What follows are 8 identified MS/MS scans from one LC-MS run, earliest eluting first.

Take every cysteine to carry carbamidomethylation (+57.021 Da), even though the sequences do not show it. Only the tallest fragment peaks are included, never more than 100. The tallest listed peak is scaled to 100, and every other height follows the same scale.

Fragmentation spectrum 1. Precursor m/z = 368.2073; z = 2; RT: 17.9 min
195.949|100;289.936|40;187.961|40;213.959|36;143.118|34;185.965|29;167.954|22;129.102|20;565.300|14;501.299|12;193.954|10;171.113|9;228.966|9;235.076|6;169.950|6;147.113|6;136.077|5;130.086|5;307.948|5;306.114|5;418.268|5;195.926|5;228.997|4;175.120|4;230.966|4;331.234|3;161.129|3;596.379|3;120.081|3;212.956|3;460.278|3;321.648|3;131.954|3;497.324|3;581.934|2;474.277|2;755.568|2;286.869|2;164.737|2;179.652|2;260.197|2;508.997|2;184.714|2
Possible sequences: {"AVM(ox)SAIK": 0.99}
Calculated mass: 734.3997 Da | Share of listed intensity explained: 23% | Stretches of unproven order: A1-V2
Peak identities: [(143.118, "a2"), (129.102, "y1-H2O"), (565.300, "y5"), (501.299, "y5-CH4SO"), (171.113, "b2"), (147.113, "y1"), (130.086, "y1-NH3"), (418.268, "y4"), (331.234, "y3"), (260.197, "y2")]

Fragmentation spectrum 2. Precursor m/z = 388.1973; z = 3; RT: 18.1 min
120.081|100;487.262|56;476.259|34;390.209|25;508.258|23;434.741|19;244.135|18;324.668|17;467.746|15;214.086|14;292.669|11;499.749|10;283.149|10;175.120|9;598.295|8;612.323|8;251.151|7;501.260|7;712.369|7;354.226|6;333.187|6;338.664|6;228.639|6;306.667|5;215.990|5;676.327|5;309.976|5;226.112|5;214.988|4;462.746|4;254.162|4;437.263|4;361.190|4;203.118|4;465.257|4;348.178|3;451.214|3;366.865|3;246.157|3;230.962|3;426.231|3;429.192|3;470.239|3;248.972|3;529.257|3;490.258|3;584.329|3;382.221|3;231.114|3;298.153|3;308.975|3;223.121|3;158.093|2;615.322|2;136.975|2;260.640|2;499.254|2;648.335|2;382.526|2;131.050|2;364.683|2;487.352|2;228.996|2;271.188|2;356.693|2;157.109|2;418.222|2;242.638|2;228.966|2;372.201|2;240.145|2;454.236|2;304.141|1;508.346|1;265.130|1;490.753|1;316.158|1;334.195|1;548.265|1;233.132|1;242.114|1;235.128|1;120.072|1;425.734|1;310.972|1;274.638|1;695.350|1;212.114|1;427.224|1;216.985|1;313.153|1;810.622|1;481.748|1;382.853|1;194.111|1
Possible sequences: {"FM(ox)RPQPGSAR": 0.99}
Calculated mass: 1161.5713 Da | Share of listed intensity explained: 66% | Stretches of unproven order: none
Peak identities: [(120.081, "F immonium"), (487.262, "y5"), (476.259, "y9-CH4SO²⁺"), (390.209, "y4"), (508.258, "y9²⁺"), (434.741, "y8²⁺"), (244.135, "y5²⁺"), (499.749, "y9-NH3²⁺"), (175.120, "y1"), (598.295, "y6-NH3"), (612.323, "b5-CH4SO"), (712.369, "y7"), (333.187, "y3"), (338.664, "b5²⁺"), (676.327, "b5"), (226.112, "b3²⁺"), (254.162, "int. RP"), (348.178, "y7-NH3²⁺"), (451.214, "b3"), (366.865, "p-CH4SO³⁺"), (246.157, "y2"), (426.231, "y8-NH3²⁺"), (470.239, "y5-NH3"), (529.257, "int. M(ox)RPQ"), (382.221, "int. RPQ"), (231.114, "b2-CH4SO"), (158.093, "y1-NH3"), (615.322, "y6"), (499.254, "y9-H2O²⁺"), (382.526, "p-NH3³⁺"), (356.693, "y7²⁺"), (157.109, "y1-H2O"), (372.201, "y4-H2O"), (316.158, "y3-NH3"), (548.265, "b4"), (242.114, "int. PGS"), (235.128, "y5-H2O²⁺"), (425.734, "y8-H2O²⁺"), (274.638, "b4²⁺"), (695.350, "y7-NH3"), (313.153, "int. PGSA")]

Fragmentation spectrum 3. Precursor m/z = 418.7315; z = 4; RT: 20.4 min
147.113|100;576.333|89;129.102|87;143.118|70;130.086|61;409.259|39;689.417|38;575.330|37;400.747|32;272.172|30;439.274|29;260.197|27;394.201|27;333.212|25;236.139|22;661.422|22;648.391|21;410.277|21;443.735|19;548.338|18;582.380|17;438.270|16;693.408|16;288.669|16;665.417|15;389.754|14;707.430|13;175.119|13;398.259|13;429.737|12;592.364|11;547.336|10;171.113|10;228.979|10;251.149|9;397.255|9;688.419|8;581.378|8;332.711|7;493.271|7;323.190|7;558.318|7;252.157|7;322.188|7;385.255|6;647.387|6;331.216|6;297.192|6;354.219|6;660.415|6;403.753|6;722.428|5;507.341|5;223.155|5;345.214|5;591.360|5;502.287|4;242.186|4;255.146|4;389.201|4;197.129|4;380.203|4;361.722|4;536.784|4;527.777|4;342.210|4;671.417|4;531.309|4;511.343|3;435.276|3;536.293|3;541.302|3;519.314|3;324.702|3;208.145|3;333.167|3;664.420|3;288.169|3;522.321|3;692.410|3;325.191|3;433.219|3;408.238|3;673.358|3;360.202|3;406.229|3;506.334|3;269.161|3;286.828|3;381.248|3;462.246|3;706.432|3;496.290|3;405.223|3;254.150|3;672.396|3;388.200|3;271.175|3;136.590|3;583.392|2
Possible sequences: {"LRHEHNVVSSQIPR": 0.90}
Calculated mass: 1670.8965 Da | Share of listed intensity explained: 10% | Stretches of unproven order: L1-E4, S10-Q11
Peak identities: [(272.172, "y2"), (394.201, "b6²⁺"), (443.735, "b7²⁺"), (175.119, "y1"), (493.271, "b8²⁺"), (385.255, "y3"), (255.146, "y2-NH3"), (536.784, "b9²⁺"), (527.777, "b9-H2O²⁺"), (536.293, "b4"), (673.358, "b5"), (496.290, "y4-NH3"), (136.590, "y2²⁺")]

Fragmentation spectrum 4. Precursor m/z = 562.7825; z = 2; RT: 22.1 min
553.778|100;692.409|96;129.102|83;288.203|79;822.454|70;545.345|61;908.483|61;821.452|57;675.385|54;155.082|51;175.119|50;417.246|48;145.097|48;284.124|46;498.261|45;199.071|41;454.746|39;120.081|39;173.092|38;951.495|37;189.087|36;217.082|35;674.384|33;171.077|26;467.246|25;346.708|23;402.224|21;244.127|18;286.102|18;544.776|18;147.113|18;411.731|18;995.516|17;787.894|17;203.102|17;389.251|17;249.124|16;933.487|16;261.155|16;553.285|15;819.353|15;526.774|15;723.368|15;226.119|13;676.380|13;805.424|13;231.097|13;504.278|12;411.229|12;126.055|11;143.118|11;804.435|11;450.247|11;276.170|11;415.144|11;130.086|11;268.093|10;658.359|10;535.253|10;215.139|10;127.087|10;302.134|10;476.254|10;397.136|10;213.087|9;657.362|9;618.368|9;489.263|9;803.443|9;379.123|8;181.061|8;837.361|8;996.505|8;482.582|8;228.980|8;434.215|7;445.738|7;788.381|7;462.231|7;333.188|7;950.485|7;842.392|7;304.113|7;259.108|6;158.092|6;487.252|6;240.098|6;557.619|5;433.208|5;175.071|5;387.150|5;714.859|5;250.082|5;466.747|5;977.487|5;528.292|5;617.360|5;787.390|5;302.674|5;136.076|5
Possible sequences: {"ESSEFKEIR": 0.99}
Calculated mass: 1123.5510 Da | Share of listed intensity explained: 49% | Stretches of unproven order: none
Peak identities: [(553.778, "p-H2O²⁺"), (692.409, "y5"), (288.203, "y2"), (545.345, "y4"), (908.483, "y7"), (821.452, "y6"), (675.385, "y5-NH3"), (175.119, "y1"), (417.246, "y3"), (498.261, "y8²⁺"), (199.071, "b2-H2O"), (454.746, "y7²⁺"), (120.081, "F immonium"), (189.087, "a2"), (217.082, "b2"), (346.708, "y5²⁺"), (402.224, "y6-H2O²⁺"), (286.102, "b3-H2O"), (995.516, "y8"), (819.353, "b7-H2O"), (411.229, "y6²⁺"), (276.170, "int. FK"), (415.144, "b4-H2O"), (803.443, "y6-H2O"), (837.361, "b7"), (445.738, "y7-H2O²⁺"), (304.113, "b3"), (158.092, "y1-NH3"), (175.071, "int. SS")]

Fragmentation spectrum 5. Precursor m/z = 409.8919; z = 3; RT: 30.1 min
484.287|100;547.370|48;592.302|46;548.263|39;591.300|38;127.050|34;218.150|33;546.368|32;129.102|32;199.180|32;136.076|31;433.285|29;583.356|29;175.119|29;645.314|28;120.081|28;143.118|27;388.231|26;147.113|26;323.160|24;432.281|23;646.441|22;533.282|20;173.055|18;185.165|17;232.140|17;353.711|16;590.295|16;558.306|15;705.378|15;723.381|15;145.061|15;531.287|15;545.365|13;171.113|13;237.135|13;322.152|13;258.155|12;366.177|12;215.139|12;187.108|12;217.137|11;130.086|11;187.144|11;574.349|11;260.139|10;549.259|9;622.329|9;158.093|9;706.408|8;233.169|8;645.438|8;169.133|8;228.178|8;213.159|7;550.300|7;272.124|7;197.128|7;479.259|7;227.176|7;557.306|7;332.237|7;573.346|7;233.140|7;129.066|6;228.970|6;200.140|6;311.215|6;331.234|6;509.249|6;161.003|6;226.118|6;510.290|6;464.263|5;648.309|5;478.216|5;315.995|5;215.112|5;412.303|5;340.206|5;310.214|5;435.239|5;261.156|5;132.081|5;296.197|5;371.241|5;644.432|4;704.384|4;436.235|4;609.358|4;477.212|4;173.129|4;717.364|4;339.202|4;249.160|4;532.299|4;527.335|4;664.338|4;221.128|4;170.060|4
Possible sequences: {"RVLDVPCGVGR": 0.99}
Calculated mass: 1226.6554 Da | Share of listed intensity explained: 24% | Stretches of unproven order: R1-D4, G8-V9
Peak identities: [(484.287, "b4"), (548.263, "y5"), (583.356, "b5"), (175.119, "y1"), (645.314, "y6"), (120.081, "b2-NH3²⁺"), (388.231, "y4"), (323.160, "y6²⁺"), (232.140, "y2"), (158.093, "y1-NH3"), (215.112, "y2-NH3")]
Probable second peptide in the scan: GDVITIAK, 2+, precursor 408.74. Ions: y1 147.113, b2 173.055, y2 218.150, b3 272.124, y3 331.234, y4 432.281, y5 545.365, y6 644.432

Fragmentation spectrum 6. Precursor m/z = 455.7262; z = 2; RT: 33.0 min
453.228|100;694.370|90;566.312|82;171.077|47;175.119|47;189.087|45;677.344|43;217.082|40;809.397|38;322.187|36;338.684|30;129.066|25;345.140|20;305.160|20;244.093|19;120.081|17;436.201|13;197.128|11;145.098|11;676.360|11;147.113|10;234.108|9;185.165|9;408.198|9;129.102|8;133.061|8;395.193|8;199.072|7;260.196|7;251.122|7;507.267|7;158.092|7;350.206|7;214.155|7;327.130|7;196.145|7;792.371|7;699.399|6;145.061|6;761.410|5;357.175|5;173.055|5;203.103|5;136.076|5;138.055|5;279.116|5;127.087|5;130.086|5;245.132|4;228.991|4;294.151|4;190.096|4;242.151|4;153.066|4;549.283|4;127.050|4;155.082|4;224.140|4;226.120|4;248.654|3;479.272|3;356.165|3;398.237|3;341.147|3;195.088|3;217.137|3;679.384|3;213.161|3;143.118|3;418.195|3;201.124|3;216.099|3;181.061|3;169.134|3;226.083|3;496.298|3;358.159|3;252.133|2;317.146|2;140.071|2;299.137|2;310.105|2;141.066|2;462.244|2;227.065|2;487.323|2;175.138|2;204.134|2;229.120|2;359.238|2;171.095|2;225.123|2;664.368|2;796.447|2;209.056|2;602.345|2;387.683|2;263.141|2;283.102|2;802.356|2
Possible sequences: {"TDQIMFR": 0.99}
Calculated mass: 909.4378 Da | Share of listed intensity explained: 63% | Stretches of unproven order: none
Peak identities: [(453.228, "y3"), (694.370, "y5"), (566.312, "y4"), (175.119, "y1"), (189.087, "a2"), (677.344, "y5-NH3"), (217.082, "b2"), (809.397, "y6"), (322.187, "y2"), (345.140, "b3"), (305.160, "y2-NH3"), (244.093, "int. DQ"), (120.081, "F immonium"), (436.201, "y3-NH3"), (199.072, "b2-H2O"), (251.122, "int. MF-CO"), (158.092, "y1-NH3"), (214.155, "int. QI-CO"), (327.130, "b3-H2O"), (792.371, "y6-NH3"), (357.175, "int. DQI"), (279.116, "int. MF"), (245.132, "int. IM"), (242.151, "int. QI"), (549.283, "y4-NH3"), (217.137, "int. IM-CO"), (216.099, "int. DQ-CO"), (317.146, "a3")]

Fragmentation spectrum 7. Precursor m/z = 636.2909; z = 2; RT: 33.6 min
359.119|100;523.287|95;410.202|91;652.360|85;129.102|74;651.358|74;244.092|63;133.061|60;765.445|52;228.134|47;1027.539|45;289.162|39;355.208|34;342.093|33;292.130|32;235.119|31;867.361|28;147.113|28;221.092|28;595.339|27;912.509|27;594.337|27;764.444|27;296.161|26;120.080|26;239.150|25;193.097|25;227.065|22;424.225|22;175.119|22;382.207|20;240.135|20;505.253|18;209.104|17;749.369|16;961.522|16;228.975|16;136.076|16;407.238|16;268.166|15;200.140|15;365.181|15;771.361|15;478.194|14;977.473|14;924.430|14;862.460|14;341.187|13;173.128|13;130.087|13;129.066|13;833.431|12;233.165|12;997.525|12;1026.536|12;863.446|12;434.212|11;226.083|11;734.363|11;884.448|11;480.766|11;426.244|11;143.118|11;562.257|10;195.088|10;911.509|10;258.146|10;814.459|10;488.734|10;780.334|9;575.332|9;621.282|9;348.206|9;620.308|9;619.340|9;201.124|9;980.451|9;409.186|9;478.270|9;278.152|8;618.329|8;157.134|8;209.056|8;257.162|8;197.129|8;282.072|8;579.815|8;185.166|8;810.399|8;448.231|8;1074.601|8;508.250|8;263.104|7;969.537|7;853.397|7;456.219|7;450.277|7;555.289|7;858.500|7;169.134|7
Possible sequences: {"VTM(ox)ADFQNAMK": 0.90}
Calculated mass: 1270.5686 Da | Share of listed intensity explained: 9% | Stretches of unproven order: V1-T2, D5-A9
Peak identities: [(129.102, "y1-H2O"), (147.113, "y1"), (120.080, "F immonium"), (924.430, "y8"), (173.128, "a2"), (130.087, "y1-NH3"), (201.124, "b2"), (278.152, "y2"), (853.397, "y7")]

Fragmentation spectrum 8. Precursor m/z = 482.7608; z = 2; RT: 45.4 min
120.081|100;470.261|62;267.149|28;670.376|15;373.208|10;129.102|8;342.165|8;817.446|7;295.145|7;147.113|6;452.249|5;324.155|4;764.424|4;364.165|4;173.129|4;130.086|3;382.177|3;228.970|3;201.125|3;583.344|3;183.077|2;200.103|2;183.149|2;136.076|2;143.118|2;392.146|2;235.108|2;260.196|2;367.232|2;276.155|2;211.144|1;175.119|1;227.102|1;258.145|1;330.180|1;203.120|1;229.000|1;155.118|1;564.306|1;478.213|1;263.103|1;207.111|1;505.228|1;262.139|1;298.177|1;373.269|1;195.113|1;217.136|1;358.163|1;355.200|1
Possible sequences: {"FFSLPPEK": 0.99}
Calculated mass: 963.5066 Da | Share of listed intensity explained: 86% | Stretches of unproven order: none
Peak identities: [(120.081, "F immonium"), (470.261, "y4"), (267.149, "a2"), (670.376, "y6"), (373.208, "y3"), (129.102, "y1-H2O"), (817.446, "y7"), (295.145, "b2"), (147.113, "y1"), (452.249, "y4-H2O"), (324.155, "int. PPE"), (364.165, "b3-H2O"), (173.129, "int. SL-CO"), (130.086, "y1-NH3"), (382.177, "b3"), (201.125, "int. SL"), (583.344, "y5"), (183.149, "int. LP-CO"), (235.108, "int. FS"), (276.155, "y2"), (211.144, "int. LP"), (227.102, "int. PE"), (258.145, "y2-H2O"), (207.111, "int. FS-CO"), (298.177, "int. SLP"), (195.113, "int. PP"), (355.200, "y3-H2O")]

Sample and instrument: Sample details: organism: Metallosphaera javensis; material: whole cells; treatment: none (host monoculture). The proteins had been digested by trypsin. Mass spectrometer Orbitrap Exploris 480, fragmentation HCD.